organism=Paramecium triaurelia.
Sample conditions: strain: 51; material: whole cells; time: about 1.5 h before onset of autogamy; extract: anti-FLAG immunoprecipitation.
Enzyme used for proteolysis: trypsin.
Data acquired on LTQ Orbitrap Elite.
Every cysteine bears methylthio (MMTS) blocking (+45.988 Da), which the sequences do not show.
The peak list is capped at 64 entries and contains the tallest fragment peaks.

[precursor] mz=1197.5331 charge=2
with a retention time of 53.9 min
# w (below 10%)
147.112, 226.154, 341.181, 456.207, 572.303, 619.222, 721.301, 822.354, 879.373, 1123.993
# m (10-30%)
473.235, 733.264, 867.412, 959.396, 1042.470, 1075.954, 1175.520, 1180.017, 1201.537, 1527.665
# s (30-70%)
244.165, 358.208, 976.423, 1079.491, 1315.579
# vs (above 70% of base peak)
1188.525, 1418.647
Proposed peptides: {"FYTGGNARPDNPQPGTCVDNPK": "99%"}
Modifications: only the fixed ones
Monoisotopic mass: 2393.0529 Da
Error: -0.5 ppm
Intensity explained: 96%
Cleavages seen: 14 of 21
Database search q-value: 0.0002
Order not shown by the fragments: T3-R8, P9-D10, P12-Q13
Ion assignments:
mz,ion
147.11,y1
244.17,y2
358.21,y3
473.24,y4
572.30,y5
721.30,y6
822.35,y7
879.37,y8
976.42,y9
1201.54,y11
1315.58,y12
1527.67,y14
1042.47,y20++
1123.99,y21++
867.41,b8
1079.49,b10
1418.65,b13
1075.95,b20++
226.15,y2-H2O
341.18,y3-NH3
456.21,y4-NH3
959.40,y9-NH3
1175.52,b11-H2O
1188.53,p-H2O++
619.22,int PGTCVD